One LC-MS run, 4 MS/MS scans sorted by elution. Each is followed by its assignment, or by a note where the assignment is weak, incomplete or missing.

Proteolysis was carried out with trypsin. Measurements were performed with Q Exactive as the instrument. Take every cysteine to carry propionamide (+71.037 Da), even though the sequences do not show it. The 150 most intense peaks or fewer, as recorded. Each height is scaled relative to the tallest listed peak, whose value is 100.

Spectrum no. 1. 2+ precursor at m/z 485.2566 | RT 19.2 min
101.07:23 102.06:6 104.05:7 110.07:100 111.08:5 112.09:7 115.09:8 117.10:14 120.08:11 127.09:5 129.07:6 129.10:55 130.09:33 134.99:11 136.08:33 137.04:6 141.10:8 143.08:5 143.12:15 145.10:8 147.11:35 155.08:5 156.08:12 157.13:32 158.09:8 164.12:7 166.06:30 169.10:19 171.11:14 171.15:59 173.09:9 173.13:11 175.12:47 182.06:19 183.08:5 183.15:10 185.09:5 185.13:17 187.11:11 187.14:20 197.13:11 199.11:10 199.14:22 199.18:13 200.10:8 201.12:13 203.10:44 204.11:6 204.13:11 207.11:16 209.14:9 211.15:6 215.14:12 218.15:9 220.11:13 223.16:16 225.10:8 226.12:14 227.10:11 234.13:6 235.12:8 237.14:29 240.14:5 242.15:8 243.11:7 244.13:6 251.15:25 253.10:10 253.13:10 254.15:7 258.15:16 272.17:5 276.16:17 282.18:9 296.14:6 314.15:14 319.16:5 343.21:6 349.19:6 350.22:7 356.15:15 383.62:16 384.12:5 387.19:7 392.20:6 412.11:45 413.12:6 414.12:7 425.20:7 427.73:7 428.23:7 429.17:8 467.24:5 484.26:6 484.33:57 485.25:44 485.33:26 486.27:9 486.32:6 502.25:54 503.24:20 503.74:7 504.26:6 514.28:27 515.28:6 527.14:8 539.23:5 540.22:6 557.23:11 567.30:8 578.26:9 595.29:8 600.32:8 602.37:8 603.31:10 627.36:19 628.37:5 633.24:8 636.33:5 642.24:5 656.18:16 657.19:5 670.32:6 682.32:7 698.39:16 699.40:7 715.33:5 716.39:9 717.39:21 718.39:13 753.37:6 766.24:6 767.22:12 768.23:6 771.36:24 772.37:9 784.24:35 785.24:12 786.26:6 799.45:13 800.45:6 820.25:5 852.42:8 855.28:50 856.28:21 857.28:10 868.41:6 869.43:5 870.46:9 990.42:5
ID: none found
Measured neutral mass: 968.499 Da

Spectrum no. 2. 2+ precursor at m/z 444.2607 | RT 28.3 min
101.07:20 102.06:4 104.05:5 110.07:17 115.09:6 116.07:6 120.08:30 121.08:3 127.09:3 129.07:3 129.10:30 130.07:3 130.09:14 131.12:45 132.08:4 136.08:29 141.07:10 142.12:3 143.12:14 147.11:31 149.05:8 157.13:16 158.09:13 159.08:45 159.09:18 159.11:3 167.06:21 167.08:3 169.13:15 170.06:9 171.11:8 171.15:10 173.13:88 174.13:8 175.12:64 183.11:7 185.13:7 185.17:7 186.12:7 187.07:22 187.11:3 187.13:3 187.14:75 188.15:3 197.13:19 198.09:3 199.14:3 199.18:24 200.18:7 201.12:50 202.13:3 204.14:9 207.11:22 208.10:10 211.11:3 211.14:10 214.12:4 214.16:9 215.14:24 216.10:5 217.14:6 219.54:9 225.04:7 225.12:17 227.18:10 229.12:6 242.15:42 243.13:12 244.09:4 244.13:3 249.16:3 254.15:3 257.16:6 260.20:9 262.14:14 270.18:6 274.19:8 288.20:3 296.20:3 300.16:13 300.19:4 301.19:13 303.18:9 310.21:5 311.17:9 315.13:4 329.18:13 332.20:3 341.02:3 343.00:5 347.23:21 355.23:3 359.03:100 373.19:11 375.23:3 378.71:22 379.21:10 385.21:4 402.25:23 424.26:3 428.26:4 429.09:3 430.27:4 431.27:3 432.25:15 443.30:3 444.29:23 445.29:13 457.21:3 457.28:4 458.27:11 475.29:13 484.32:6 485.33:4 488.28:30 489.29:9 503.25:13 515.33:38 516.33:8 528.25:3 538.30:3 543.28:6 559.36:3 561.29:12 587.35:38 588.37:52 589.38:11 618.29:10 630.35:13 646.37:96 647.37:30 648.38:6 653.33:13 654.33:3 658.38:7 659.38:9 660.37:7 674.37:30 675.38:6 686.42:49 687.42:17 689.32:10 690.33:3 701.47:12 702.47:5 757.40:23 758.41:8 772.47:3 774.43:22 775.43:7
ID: DAIIQSLK
Chance of being right: 85%
Formula: C39H70N10O13
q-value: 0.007
Measured neutral mass: 886.507 Da
Annotation: 588.37 -> y5, 159.08 -> a2, 147.11 -> y1, 129.10 -> y1-18, 187.07 -> b2, 347.23 -> y3, 101.07 -> immonium Q, 130.09 -> y1-17, 475.29 -> y4, 300.16 -> b3, 458.27 -> y4-17, 260.20 -> y2, 457.28 -> y4-18

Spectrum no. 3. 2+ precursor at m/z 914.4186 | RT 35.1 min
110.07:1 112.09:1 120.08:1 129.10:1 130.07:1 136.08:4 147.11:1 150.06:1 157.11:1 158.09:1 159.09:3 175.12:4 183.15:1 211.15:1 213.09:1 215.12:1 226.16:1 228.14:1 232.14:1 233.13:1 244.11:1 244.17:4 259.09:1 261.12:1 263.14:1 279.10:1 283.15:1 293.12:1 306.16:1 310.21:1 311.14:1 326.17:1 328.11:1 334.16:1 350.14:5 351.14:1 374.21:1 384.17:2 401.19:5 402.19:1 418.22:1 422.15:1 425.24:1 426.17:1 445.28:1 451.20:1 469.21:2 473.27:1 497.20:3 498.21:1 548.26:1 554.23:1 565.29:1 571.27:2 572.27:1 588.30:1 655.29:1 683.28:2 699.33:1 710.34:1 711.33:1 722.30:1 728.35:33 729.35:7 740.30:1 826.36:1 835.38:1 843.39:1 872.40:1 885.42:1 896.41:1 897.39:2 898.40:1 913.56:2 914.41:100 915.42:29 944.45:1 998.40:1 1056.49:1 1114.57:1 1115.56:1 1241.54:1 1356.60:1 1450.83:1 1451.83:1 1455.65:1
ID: none found
Measured neutral mass: 1826.823 Da

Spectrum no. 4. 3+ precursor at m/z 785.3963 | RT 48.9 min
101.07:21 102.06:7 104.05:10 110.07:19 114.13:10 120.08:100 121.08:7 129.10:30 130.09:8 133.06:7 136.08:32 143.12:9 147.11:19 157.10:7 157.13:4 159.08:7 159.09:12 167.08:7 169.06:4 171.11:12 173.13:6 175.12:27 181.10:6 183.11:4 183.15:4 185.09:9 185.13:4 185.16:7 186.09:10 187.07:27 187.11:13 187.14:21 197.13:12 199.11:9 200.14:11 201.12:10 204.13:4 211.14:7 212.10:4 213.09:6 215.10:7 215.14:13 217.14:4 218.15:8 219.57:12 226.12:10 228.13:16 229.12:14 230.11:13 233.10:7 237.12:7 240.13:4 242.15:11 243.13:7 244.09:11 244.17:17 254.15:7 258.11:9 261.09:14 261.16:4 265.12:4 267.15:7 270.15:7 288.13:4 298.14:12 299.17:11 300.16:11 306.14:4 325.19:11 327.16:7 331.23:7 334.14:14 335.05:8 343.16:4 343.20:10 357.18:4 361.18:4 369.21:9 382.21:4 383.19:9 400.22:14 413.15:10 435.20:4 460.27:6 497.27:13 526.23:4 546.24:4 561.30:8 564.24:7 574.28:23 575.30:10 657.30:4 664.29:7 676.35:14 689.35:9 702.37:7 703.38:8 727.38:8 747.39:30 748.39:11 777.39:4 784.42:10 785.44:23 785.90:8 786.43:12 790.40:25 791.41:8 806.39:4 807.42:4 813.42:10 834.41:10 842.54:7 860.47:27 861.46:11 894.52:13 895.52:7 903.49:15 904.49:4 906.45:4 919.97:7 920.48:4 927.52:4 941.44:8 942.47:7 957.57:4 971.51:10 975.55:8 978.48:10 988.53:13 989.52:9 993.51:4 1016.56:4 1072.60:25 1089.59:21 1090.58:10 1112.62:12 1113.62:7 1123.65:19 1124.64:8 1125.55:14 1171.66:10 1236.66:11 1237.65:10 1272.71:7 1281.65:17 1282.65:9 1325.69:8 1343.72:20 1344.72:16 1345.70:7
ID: none found
Measured neutral mass: 2353.167 Da